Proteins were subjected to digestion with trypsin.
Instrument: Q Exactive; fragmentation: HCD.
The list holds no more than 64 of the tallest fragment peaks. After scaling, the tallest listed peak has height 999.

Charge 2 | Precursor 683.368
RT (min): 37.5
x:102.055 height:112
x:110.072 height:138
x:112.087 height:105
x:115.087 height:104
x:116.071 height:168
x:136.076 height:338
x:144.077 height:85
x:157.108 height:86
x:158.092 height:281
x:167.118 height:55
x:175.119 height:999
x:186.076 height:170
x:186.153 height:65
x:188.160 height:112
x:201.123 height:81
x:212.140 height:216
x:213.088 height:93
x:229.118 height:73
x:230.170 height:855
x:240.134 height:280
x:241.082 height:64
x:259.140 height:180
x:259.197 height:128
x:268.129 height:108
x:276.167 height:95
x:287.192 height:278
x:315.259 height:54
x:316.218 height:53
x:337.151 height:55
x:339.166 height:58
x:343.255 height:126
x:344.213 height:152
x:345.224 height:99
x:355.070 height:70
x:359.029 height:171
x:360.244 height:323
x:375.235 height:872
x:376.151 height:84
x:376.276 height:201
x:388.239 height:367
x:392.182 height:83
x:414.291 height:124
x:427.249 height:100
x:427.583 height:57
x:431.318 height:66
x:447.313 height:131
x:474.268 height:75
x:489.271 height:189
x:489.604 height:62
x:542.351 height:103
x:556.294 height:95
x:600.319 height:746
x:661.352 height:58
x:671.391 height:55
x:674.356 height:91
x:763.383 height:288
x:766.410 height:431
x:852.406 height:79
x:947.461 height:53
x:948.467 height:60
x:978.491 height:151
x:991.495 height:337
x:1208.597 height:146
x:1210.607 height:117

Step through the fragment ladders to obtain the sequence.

Precursor m/z 683.368, charge 2+, neutral mass 1364.721 Da.

y ladder as read from the C-terminus, with water plus a proton (19.018) as the base:
y1 175.119: +156.101 = R
y2 276.167: +101.048 = T
y3 375.235: +99.068 = V
y(n) 766.410: +391.175 = an open gap
y(n) 978.491: +212.081 = a mass that would fit D + P
Taking the last y ion from MH+ leaves 387.24 = a mass that would fit A + S, or G + T, after taking off the terminal +229.16

b series, read from the N-terminus, starting from a proton (1.007):
b1 287.192: +286.185 = G with the terminal +229.16
b2 388.239: +101.047 = T
b4 600.319: +212.080 = a mass that would fit D + P
b5 763.383: +163.064 = Y
b7 991.495: +228.112 = a mass that would fit D + L/I, or E + V, or M + P
From the last b ion to the whole peptide (MH+, less water): 356.22 = an open gap

Reading, N- to C-terminus: [TMT6plex]-GT<gap 212.080>Y<gap 228.112>VTR (unresolved stretches are given as masses).

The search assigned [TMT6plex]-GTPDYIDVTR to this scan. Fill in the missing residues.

212.080: PD, 212.080 by calculation
228.112: ID, 228.111 by calculation
The whole peptide comes to 1364.714 Da, against 1364.721 measured.

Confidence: 99%
Peak assignments:
175.119 y1
276.167 y2
375.235 y3
766.410 y6
978.491 y8
287.192 b1
388.239 b2
600.319 b4
763.383 b5
991.495 b7
157.108 y1-H2O
158.092 y1-NH3
259.140 y2-NH3
259.197 a1
360.244 a2
674.356 prec-H2O++
201.123 internal VT
213.088 internal PD
229.118 internal ID
376.151 internal PDY
392.182 internal DYI
112.087 immonium R-NH3
136.076 immonium Y
230.170 whole tag